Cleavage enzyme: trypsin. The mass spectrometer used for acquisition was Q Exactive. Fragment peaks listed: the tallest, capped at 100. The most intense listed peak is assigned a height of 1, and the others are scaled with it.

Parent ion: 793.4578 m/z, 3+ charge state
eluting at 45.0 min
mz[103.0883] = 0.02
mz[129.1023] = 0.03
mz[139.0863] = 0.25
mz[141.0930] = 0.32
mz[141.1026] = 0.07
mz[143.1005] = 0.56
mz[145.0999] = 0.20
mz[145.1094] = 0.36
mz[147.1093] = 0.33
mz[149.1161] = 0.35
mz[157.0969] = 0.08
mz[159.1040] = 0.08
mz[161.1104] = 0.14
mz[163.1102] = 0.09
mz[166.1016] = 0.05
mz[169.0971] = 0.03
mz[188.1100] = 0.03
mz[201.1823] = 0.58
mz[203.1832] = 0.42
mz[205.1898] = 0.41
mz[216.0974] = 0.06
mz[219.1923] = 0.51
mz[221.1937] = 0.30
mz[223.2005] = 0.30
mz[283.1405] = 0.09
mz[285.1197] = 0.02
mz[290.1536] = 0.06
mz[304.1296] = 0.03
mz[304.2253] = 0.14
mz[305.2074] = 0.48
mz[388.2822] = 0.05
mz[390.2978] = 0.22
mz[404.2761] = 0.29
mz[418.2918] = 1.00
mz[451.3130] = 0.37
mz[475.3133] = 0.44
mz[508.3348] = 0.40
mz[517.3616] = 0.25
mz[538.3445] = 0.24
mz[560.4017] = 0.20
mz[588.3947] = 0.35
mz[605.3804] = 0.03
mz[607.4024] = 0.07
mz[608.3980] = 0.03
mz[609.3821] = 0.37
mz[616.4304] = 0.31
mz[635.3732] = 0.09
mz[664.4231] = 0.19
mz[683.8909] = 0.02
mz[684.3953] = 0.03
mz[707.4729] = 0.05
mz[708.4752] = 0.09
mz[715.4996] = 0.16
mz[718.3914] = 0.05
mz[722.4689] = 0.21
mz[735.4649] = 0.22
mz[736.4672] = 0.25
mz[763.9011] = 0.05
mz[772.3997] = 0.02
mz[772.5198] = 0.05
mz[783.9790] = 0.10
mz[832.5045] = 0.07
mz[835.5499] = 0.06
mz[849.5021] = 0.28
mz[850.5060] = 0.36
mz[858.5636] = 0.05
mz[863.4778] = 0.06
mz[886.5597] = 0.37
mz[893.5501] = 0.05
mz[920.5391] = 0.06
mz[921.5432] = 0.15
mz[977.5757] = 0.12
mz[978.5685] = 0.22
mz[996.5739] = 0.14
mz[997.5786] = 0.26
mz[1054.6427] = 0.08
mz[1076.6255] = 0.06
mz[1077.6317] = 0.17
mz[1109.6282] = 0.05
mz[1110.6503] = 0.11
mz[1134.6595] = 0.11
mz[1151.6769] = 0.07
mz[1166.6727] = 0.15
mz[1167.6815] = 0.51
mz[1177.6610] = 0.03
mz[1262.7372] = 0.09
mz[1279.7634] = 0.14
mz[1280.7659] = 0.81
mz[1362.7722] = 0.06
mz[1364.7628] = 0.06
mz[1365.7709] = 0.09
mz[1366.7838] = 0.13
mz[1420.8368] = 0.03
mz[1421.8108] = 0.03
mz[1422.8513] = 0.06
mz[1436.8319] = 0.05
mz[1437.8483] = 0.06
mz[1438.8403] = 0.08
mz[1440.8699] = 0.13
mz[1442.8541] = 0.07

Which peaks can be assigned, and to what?
404.2761 (b1), 451.3130 (y1), 517.3616 (b2), 538.3445 (y2), 609.3821 (y3), 616.4304 (b3), 715.4996 (b4), 722.4689 (y4), 772.5198 (b5), 835.5499 (y5), 858.5636 (a6), 886.5597 (b6), 977.5757 (y6-H2O), 978.5685 (y6-NH3), 1054.6427 (b8), 1109.6282 (y7), 1151.6769 (b9-NH3), 1365.7709 (b11-H2O), 1366.7838 (b11-NH3)

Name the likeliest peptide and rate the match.
(itraq8)-VLVVGNPANTNC(cam)LIASK(itraq8)
Estimated confidence: 99%

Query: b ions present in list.
b1, b2, b3, b4, b5, b6 and b8.